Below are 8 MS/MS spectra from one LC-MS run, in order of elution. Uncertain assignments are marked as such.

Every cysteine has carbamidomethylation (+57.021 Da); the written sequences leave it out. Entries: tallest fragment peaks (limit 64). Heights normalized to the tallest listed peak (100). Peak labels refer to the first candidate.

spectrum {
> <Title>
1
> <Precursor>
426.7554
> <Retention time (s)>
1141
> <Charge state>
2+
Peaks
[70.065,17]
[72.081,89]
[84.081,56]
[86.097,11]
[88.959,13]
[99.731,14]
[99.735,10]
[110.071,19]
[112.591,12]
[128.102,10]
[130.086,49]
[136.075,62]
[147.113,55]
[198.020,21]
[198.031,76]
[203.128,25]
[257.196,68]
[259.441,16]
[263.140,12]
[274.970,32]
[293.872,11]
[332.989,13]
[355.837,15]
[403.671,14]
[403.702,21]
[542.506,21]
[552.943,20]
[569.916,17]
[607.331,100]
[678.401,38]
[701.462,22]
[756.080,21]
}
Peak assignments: no assignments
Ranking: unidentified

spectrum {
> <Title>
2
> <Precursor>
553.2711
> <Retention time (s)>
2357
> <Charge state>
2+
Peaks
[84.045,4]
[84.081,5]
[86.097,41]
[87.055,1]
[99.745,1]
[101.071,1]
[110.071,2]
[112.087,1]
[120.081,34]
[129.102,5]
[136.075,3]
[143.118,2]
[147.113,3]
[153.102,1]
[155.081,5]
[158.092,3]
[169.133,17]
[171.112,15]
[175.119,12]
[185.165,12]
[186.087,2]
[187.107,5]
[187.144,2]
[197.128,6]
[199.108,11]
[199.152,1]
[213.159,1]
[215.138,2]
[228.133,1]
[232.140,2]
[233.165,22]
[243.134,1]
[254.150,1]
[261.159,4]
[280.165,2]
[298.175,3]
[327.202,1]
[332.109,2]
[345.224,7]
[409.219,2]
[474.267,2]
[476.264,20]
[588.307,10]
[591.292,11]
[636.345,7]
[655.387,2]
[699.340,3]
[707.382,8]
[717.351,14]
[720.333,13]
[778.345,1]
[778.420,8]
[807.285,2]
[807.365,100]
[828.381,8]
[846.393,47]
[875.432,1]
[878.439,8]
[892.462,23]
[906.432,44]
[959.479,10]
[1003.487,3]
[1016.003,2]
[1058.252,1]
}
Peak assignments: no assignments
Ranking: unassigned
Part of the spectrum fits: TPVSEDMLGR/2 at m/z 552.77, with y1 175.12, b2 199.11, y2 232.14, b3 298.18, y3 345.22, y4 476.26, y5 591.29, y6 720.33, y7 807.37, y8 906.43, y9 1003.49

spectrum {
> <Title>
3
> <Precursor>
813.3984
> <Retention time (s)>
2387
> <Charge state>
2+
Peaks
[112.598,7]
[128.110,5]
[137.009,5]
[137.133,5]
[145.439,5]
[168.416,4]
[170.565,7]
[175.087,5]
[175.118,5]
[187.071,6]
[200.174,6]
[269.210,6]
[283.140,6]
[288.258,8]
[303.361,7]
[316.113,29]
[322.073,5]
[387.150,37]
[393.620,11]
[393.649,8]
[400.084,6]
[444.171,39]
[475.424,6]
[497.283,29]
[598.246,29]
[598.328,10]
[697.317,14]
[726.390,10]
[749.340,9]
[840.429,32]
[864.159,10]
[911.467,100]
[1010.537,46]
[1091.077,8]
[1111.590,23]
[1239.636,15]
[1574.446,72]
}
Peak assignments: no assignments
Ranking: no peptide assigned

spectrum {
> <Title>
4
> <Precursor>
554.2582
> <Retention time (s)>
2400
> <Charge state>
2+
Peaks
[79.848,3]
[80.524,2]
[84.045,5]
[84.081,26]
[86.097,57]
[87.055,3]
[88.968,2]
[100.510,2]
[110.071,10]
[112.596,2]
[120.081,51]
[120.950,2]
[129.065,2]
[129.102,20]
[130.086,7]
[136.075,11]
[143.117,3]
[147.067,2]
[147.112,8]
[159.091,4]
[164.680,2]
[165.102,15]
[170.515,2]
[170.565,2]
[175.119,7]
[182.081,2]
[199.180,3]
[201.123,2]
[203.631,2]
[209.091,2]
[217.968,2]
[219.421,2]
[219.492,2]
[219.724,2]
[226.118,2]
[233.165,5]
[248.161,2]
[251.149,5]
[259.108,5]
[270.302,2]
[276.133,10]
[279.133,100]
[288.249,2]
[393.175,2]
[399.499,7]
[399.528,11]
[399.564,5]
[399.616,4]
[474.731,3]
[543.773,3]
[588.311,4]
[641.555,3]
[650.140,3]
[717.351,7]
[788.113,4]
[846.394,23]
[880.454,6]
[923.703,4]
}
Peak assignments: no assignments
Ranking: no peptide assigned

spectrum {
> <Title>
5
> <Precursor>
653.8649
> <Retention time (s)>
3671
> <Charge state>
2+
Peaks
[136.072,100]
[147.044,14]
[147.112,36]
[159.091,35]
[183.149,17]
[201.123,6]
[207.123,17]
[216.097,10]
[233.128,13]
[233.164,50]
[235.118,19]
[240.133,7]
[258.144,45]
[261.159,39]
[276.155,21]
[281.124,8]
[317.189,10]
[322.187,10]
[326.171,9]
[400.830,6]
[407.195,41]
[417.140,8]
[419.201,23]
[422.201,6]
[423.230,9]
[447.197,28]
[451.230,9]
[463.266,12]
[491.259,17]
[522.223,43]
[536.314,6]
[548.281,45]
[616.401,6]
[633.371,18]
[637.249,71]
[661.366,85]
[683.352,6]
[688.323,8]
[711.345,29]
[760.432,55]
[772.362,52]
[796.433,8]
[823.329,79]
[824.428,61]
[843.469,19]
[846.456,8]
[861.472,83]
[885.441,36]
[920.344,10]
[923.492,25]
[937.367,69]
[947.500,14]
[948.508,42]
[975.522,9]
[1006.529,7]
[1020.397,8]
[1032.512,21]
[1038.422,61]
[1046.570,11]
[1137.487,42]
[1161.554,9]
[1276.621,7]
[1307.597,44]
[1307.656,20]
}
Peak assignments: no assignments
Ranking: not identified

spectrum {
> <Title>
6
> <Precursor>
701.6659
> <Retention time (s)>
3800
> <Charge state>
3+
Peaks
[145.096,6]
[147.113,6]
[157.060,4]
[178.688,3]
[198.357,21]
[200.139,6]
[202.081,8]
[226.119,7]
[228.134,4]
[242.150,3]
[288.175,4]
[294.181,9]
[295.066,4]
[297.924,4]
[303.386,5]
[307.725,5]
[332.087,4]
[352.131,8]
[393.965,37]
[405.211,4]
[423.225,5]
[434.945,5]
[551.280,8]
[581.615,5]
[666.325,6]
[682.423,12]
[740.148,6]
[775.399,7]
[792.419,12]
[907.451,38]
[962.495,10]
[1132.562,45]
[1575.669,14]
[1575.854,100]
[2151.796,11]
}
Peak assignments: no assignments
Ranking: no peptide assigned

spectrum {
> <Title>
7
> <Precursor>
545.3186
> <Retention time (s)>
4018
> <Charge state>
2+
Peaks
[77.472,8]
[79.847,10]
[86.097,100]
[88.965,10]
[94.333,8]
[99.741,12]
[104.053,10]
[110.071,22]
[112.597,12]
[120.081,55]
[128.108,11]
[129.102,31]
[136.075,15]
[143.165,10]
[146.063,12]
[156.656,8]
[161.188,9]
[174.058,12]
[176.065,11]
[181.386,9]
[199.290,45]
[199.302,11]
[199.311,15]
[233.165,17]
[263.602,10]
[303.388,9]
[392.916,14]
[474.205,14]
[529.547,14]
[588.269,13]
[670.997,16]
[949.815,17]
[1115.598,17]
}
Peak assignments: no assignments
Ranking: unassigned

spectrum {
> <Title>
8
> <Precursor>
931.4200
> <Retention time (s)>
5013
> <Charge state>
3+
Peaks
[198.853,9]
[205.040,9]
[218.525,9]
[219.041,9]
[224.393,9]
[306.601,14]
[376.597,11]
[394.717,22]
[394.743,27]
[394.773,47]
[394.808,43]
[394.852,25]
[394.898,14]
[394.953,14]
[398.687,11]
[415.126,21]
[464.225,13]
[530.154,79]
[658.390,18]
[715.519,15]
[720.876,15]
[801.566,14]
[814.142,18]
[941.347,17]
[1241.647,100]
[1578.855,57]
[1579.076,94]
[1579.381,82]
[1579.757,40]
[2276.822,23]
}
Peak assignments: no assignments
Ranking: not identified

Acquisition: Sample species: Schistosoma mansoni. Experimental condition: material: esophageal fragment of adult worm; time: adult, 45 days after mouse infection. The proteins had been digested by trypsin. Measurements were performed with Q Exactive HF as the instrument.